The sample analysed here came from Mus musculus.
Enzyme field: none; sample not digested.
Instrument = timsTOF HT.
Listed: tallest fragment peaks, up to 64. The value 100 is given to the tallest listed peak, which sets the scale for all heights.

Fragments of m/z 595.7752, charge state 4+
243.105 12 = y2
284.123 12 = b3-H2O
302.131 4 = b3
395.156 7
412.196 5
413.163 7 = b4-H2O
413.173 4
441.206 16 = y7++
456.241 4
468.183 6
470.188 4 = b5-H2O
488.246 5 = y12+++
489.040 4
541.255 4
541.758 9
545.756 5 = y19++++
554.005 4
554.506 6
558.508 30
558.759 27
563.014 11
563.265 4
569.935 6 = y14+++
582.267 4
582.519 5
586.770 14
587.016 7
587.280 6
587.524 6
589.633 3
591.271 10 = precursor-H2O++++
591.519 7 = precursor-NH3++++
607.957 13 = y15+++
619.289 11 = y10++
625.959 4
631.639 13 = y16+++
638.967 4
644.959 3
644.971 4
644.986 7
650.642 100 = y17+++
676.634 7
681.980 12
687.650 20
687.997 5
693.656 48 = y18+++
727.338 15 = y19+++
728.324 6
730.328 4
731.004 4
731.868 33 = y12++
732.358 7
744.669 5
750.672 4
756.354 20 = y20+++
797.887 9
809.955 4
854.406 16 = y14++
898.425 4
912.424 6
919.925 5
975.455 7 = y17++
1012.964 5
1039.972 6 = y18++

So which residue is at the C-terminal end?
Histidine (H).

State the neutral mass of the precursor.
M = (m/z − 1.00728) × 4 = 2379.072 Da.

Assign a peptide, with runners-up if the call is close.
[Acetyl]-ASTEGANNMPKQVEVRMHDSH
Probability correct: 99%
Competing matches: -